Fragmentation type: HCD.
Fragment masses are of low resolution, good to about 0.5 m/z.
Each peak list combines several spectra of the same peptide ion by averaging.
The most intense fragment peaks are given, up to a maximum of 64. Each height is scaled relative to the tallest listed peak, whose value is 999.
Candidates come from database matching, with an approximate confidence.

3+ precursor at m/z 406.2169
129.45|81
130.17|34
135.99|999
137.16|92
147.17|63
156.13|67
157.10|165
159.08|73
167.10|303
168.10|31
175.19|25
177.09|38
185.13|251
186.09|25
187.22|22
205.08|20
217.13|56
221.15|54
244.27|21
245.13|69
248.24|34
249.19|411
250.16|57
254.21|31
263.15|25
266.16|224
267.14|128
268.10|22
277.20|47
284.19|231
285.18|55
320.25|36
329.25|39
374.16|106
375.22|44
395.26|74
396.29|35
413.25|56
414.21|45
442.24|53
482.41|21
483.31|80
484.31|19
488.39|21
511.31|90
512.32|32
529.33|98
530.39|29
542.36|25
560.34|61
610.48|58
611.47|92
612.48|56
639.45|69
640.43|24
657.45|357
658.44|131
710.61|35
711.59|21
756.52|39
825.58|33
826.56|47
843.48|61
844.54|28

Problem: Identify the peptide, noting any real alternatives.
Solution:
1. LYPSVPFEHK - 0.99

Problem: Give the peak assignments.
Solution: 130.17 (y1-NH3); 135.99 (imm. Y); 147.17 (y1); 249.19 (a2); 266.16 (y2-H2O); 277.20 (b2); 284.19 (y2); 374.16 (b3); 395.26 (y3-H2O); 413.25 (y3); 657.45 (b6 or y5); 756.52 (y6); 843.48 (y7); 844.54 (y7 M+1)

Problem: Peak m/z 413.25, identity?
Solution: m/z 413.25 is identified as y3, representing the last 3 residues (EHK), charge 1+.